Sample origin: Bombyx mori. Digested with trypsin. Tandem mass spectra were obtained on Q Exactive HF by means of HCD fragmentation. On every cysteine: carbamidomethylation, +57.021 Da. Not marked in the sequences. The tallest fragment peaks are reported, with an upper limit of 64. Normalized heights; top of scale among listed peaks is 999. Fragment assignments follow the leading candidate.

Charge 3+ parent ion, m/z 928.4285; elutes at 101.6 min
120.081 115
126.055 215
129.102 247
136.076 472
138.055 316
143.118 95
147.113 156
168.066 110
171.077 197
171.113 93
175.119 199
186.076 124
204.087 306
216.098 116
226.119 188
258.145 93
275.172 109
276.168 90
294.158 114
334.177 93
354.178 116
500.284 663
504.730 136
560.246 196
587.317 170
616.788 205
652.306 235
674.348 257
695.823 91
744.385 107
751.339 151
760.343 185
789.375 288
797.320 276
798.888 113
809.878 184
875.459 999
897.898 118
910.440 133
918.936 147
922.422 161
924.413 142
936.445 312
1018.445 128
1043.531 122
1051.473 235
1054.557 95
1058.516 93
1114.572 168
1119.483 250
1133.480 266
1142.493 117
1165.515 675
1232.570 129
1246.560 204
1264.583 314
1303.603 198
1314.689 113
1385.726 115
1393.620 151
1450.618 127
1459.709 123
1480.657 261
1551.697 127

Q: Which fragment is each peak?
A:
147.113  y1 +K
275.172  y2 +Q
500.284  y4 +PQ
587.317  y5 +S
674.348  y6 +S
789.375  y7 +D
936.445  y8 +F
1051.473  y9 +D
1165.515  y10 +N
1264.583  y11 +V
1393.620  y12 +E
1480.657  y13 +S
1551.697  y14 +A
216.098  b2 +TN
797.320  b7
1119.483  b10 +PPQ
560.246  b10^2
1232.570  b11 +L
616.788  b11^2
1303.603  b12 +A
652.306  b12^2
695.823  b13^2 +S
760.343  b14^2 +E
809.878  b15^2 +V
924.413  b17^2 +ND
1142.493  b21^2
129.102  y1-H2O
258.145  y2-NH3
751.339  b14-H2O^2
1133.480  b21-H2O^2
922.422  p-H2O^3
226.119  int(PQ)
354.178  int(PQQ)
120.081  F immonium

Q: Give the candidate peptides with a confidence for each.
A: TNDQNHSPPQLASEVNDFDSSPQQK
Match confidence: 0.99